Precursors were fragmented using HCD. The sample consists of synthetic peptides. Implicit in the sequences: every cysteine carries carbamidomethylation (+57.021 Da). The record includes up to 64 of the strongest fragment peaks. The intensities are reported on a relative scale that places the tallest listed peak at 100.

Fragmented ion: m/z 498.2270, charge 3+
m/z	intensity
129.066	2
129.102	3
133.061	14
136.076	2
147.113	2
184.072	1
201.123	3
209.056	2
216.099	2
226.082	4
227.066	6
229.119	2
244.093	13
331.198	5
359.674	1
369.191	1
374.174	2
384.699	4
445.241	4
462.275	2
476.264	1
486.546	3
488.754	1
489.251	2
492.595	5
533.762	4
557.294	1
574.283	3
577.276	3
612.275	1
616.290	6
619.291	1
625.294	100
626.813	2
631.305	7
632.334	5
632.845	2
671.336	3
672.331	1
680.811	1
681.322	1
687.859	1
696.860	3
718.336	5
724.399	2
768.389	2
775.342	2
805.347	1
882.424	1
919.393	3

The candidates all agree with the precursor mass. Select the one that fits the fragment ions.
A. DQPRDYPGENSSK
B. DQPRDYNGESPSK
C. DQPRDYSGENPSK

Best fit: C
The b and y ions that match come to 7 for A, 8 for B and 12 for C.

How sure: 99%
Labelled peaks: {"147.113": "y1", "331.198": "y3", "445.241": "y4", "574.283": "y5", "631.305": "y6", "718.336": "y7", "359.674": "y7^2", "625.294": "y11^2", "244.093": "b2", "612.275": "b5", "775.342": "b6", "919.393": "b8", "129.102": "y1-H2O", "616.290": "y11-H2O^2", "680.811": "y12-NH3^2", "226.082": "b2-H2O", "227.066": "b2-NH3", "216.099": "a2", "369.191": "internal PRD", "136.076": "imm Y"}